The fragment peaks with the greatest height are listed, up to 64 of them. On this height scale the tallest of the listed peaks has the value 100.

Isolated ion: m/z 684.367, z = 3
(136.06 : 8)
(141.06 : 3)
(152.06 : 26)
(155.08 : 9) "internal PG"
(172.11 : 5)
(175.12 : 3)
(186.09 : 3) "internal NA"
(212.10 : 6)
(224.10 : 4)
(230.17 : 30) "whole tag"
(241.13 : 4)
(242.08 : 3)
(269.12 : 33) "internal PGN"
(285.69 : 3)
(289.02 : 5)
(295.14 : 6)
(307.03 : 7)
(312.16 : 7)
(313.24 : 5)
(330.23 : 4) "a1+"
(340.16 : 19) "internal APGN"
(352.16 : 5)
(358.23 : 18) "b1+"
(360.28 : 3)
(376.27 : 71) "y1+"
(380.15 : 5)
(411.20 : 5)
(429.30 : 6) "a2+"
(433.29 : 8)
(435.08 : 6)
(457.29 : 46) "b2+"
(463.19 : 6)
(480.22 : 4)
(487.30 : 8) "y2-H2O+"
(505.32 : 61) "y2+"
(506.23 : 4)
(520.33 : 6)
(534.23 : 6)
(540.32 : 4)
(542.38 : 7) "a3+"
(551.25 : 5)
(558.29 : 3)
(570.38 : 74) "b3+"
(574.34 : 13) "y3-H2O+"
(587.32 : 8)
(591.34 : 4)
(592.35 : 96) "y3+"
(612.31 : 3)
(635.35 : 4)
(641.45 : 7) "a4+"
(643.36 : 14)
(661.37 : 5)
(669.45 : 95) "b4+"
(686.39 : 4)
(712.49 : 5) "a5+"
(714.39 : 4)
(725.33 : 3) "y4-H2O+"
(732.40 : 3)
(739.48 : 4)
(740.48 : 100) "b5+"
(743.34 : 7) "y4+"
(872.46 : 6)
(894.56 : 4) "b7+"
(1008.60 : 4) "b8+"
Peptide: [TMT6plex]-QVLVAPGNAGTAC[Trioxidation]SEK[TMT6plex] (prob. 0.90)
Modified residues: a TMT 6/10/11-plex tag on the N-terminus, trioxidation on C13 and a TMT 6/10/11-plex tag on K16; Theoretical neutral mass: 2050.0770 Da; Explained intensity: 77%; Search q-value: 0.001; Taxon: Homo sapiens

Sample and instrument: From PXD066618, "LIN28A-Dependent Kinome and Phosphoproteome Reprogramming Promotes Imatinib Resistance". Organism: Homo sapiens. Conditions of this sample: material: cells; medium: IMDM with GlutaMAX and 10% fetal bovine serum; extract: pSer/pThr phosphopeptides (Ti4+-IMAC). Peptides were generated by digestion with trypsin. Precursors were fragmented using HCD; instrument: Q Exactive Plus.